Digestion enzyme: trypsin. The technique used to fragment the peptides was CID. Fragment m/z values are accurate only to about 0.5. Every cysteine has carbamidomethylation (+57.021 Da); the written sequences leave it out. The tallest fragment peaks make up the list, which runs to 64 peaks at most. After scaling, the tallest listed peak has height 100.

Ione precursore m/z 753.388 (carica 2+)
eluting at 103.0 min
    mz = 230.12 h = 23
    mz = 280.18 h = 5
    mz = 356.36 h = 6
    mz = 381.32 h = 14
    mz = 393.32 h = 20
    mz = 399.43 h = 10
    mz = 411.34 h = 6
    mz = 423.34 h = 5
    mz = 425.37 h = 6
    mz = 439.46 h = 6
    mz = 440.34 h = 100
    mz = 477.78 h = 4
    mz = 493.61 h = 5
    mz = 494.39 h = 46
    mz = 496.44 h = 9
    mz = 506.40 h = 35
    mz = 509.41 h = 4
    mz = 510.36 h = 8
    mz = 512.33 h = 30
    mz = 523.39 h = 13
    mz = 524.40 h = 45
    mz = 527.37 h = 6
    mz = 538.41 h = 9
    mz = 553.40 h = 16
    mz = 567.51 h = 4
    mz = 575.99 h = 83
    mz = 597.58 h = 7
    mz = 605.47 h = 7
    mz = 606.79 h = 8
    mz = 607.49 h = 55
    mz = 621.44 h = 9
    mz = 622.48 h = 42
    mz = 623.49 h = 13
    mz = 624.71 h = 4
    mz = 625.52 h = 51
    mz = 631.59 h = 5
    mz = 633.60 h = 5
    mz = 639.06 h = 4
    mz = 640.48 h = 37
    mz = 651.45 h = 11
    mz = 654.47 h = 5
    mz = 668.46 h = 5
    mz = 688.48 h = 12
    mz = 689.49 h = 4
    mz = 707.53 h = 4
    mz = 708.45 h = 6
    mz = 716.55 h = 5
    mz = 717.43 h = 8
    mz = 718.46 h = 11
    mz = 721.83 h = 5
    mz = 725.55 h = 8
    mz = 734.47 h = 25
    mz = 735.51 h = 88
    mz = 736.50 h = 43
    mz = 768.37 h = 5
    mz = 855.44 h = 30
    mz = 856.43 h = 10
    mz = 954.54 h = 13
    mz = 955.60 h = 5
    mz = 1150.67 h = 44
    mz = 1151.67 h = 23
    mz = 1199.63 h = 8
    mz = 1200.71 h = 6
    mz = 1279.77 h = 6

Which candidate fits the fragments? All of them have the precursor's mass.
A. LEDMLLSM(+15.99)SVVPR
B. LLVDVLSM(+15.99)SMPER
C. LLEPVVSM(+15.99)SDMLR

Option C. The matched b and y ions number 1 for A, 2 for B and 12 for C.

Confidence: highly likely, 90%
Lower-ranked matches: LLEPVVSMSDM(+15.99)LR - less likely, 5%
Ion assignments for the leading candidate:
y5 621.44
y6 768.37
y7 855.44
y8 954.54
y8++ 477.78
y9++ 527.37
y10 1150.67
y10++ 575.99
y11 1279.77
y11++ 640.48
b3 356.36
b6 651.45
b6-H2O 633.60
a4 425.37
a5 524.40
y7 M+1 856.43
y8 M+1 955.60
y10 M+1 1151.67